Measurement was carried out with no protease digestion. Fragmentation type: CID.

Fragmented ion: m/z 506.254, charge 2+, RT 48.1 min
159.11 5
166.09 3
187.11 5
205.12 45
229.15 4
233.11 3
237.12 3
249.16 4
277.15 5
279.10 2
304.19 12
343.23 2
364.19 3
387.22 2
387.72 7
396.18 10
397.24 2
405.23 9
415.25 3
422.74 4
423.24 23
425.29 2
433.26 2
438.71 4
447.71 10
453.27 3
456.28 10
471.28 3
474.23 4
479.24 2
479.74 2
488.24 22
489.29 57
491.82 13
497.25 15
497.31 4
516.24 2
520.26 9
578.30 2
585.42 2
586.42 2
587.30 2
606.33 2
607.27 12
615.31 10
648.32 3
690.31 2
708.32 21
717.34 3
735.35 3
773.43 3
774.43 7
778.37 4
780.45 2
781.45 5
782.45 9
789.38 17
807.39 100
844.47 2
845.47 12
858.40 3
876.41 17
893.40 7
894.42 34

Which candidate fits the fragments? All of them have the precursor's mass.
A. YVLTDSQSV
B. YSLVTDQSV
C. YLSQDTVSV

The peptide is YLSQDTVSV (C).

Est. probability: 99%
Peak annotations: y2 at 205.12 | y3 at 304.19 | y4 at 405.23 | y5 at 520.26 | y6 at 648.32 | y7 at 735.35 | b2 at 277.15 | b3 at 364.19 | b5 at 607.27 | b6 at 708.32 | b7 at 807.39 | b8 at 894.42 | y2-H2O at 187.11 | y4-H2O at 387.22 | y7-H2O at 717.34 | b4-H2O at 474.23 | b6-H2O at 690.31 | b7-H2O at 789.38 | b8-H2O at 876.41 | a2 at 249.16 | parent-H2O++ at 497.25